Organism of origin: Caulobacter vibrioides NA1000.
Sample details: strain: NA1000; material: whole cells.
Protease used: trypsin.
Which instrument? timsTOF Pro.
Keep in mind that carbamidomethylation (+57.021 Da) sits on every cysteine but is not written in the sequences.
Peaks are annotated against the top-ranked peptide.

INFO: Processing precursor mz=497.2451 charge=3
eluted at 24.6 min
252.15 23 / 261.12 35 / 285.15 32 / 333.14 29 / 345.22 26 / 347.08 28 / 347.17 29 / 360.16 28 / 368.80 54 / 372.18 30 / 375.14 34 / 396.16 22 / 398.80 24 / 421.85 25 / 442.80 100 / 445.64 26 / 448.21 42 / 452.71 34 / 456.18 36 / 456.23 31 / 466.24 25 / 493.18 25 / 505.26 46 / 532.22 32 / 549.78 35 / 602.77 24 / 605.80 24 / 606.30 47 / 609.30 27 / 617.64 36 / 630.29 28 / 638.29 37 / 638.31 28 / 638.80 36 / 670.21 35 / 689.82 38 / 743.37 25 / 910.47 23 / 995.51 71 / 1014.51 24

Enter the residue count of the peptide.
Its length is 13 residues.

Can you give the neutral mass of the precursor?
Subtract 1.00728 from the m/z and multiply the result by 3: 1488.713 Da.

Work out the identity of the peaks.
y3 at 345.22, y4 at 505.26, y5 at 606.30, y6 at 743.37, y6(2+) at 372.18, y9 at 1014.51, y11(2+) at 638.31, y10-NH3(2+) at 549.78, y11(2+) 13C at 638.80

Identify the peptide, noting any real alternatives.
#1 LTCTGTLHTCLGR | 99%